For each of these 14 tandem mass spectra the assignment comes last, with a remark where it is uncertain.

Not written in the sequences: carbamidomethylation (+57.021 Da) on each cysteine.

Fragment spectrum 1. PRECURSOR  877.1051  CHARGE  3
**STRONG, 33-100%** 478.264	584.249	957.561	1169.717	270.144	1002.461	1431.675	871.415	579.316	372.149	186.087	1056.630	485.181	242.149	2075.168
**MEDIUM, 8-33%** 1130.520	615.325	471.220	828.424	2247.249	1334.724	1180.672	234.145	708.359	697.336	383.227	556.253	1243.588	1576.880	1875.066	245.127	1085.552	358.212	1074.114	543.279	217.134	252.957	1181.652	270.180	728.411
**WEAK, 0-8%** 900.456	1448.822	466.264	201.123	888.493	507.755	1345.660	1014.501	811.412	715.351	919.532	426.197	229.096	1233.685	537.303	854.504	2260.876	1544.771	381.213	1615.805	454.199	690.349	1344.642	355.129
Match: NAADVPFLWAISTLQMYETPFSK
P(correct): 99%
Mods: none
Species: Nematostella vectensis
Residues whose order the peaks leave open: N1-A2, A3-D4, P6-F7, S22-K23
Peak identities: 234.145 = y2; 381.213 = y3; 478.264 = y4; 579.316 = y5; 708.359 = y6; 871.415 = y7; 1002.461 = y8; 1130.520 = y9; 1243.588 = y10; 1344.642 = y11; 1431.675 = y12; 1544.771 = y13; 1615.805 = y14; 186.087 = b2; 372.149 = b4; 471.220 = b5; 715.351 = b7; 828.424 = b8; 1014.501 = b9; 1085.552 = b10; 690.349 = y6-H2O; 355.129 = b4-NH3; 454.199 = b5-NH3; 697.336 = b7-H2O; 811.412 = b8-NH3; 201.123 = internal-IS; 217.134 = internal-PF-CO; 242.149 = internal-LQ; 245.127 = internal-PF; 358.212 = internal-PFL; 615.325 = internal-PFLWA; 728.411 = internal-PFLWAI

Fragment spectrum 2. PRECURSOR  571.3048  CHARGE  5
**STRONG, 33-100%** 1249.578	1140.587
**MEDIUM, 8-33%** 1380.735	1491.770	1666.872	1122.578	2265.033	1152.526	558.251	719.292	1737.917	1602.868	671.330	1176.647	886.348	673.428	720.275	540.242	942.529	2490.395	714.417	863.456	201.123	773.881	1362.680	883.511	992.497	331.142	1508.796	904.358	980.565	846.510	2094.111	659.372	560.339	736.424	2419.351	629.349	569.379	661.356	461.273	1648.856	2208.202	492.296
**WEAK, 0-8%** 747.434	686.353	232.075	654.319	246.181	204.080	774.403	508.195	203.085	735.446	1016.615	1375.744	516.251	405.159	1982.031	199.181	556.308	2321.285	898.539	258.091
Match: MACAVLLLDKAPTFHHM(ox)QVLVNTVK
P(correct): 90%
Mods: oxidation on M17
Species: Nematostella vectensis
Residues whose order the peaks leave open: M1-A2, V5-L7, L8-K10, P12-F14, H15-V19, N22-T23, V24-K25
Peak identities: 246.181 = y2; 461.273 = y4; 560.339 = y5; 673.428 = y6; 661.356 = y11^2; 1666.872 = y14; 1737.917 = y15; 2094.111 = y18; 2419.351 = y21; 2490.395 = y22; 203.085 = b2; 1602.868 = y14-CH4SO; 1648.856 = y14-H2O

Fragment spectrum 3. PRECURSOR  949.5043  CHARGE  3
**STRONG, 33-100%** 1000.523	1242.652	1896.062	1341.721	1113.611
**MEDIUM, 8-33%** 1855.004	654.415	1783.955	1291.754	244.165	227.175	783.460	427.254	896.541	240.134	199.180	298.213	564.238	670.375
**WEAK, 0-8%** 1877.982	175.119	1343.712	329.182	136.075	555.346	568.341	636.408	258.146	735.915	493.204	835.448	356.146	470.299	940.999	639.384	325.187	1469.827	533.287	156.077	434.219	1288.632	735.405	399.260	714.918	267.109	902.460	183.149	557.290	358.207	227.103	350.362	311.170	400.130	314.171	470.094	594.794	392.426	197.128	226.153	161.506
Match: unassigned

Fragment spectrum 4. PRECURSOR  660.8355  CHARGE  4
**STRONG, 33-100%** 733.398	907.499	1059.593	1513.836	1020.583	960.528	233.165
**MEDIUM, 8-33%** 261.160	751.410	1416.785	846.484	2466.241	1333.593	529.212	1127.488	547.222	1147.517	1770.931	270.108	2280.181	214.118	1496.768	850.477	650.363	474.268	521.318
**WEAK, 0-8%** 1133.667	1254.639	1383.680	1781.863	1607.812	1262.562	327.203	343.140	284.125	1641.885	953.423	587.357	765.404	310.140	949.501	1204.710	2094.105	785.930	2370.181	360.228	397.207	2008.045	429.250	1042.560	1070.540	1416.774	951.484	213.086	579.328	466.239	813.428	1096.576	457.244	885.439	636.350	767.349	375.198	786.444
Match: unidentified

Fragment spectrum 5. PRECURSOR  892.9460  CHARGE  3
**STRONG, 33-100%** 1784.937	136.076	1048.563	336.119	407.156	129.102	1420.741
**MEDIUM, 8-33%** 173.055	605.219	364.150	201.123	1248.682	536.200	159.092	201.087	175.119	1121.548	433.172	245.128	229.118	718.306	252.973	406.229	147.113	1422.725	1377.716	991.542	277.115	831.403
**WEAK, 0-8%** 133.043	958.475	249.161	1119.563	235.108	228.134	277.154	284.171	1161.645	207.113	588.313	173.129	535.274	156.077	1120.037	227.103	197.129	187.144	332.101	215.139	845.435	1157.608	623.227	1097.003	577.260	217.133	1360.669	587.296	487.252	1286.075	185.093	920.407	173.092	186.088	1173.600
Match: unassigned

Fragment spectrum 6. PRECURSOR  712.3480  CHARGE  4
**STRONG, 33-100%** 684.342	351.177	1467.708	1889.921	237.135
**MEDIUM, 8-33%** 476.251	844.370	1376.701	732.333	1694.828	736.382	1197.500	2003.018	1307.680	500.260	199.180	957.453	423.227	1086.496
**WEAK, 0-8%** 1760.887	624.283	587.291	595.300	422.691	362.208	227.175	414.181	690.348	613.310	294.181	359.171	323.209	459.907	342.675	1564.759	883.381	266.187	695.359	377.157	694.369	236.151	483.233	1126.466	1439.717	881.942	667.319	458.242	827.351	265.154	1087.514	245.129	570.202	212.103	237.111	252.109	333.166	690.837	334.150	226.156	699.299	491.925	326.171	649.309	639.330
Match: no reliable match

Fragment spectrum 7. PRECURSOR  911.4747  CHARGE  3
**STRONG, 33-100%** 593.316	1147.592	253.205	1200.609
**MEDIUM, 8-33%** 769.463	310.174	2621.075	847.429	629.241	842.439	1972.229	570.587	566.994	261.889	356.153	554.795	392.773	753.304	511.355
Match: SQQDKLFPGLALAYATWFAASGVYK
P(correct): 60%
Peak identities: 310.174 = y2; 842.439 = y8; 1200.609 = y11; 847.429 = b7; 593.316 = b11^2

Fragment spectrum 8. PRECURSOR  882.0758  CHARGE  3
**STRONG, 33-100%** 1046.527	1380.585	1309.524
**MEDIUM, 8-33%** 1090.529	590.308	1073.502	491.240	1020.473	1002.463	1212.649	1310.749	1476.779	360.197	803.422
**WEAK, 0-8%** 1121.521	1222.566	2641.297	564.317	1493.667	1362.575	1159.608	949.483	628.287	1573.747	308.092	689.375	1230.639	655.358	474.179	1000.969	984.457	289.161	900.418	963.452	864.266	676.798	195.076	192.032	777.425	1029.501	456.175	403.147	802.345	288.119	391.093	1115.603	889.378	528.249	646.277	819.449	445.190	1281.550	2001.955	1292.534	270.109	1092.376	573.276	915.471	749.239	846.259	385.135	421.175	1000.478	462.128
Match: unassigned

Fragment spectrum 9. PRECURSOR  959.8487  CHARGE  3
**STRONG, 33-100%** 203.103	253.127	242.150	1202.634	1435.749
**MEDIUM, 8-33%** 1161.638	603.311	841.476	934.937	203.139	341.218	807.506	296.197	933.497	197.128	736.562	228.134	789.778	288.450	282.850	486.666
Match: no peptide assigned

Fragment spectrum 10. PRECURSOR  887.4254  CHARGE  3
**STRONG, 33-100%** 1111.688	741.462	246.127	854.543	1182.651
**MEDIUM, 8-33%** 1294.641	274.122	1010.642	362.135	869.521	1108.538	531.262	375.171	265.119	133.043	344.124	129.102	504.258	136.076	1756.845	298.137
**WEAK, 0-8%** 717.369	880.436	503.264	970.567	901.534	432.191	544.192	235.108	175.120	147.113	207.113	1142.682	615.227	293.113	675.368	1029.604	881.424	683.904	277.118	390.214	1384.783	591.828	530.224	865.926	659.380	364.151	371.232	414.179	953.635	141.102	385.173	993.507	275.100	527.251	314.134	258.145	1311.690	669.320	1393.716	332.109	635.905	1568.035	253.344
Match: unassigned

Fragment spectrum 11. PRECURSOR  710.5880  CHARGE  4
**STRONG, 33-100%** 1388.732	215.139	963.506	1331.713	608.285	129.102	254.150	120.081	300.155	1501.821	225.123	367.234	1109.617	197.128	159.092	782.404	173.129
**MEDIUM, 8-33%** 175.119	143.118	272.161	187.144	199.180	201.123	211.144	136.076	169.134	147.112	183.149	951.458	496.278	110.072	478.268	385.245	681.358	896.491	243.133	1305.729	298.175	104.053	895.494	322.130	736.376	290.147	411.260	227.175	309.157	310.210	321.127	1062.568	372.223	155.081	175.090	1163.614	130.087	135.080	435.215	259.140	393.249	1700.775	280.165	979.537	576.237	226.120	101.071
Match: LEYSRDFIVWQSYATEFKGNDDR
P(correct): 30%
Peak identities: 175.119 = y1; 290.147 = y2; 576.237 = y5; 243.133 = b2; 225.123 = b2-H2O; 215.139 = a2; 101.071 = Q immonium; 120.081 = F immonium; 136.076 = Y immonium; 159.092 = W immonium

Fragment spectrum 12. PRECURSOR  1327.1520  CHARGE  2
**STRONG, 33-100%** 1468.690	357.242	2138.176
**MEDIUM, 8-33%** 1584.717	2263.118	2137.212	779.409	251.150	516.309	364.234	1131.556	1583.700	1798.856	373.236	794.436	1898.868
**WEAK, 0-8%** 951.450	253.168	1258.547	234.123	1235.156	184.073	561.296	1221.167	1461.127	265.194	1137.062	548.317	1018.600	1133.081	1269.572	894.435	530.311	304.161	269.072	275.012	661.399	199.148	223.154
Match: none found

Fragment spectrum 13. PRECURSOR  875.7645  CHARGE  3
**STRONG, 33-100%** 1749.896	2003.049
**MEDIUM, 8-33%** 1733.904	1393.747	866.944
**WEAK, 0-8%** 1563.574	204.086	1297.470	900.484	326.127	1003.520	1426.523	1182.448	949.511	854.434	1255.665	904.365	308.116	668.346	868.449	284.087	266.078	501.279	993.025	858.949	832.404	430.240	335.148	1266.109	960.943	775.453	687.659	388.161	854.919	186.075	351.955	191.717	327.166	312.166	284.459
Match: unidentified

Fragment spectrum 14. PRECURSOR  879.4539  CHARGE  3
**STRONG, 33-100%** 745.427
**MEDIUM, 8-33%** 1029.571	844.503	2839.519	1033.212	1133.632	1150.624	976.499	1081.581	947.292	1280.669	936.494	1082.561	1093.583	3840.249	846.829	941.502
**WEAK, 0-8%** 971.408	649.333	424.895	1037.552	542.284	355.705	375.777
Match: VDIDVMGELAFNFGVNAVPTVIGMK
P(correct): 60%
Peak identities: 745.427 = y7; 844.503 = y8; 1029.571 = y10; 542.284 = b5

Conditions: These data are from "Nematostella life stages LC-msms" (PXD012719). Sample origin: Nematostella vectensis. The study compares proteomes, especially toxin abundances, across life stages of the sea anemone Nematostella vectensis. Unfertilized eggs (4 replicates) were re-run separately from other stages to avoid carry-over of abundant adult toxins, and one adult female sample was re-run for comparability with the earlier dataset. Proteolysis: trypsin. Acquired on Q Exactive. Charge deconvolution was applied to those fragments whose charge was readable.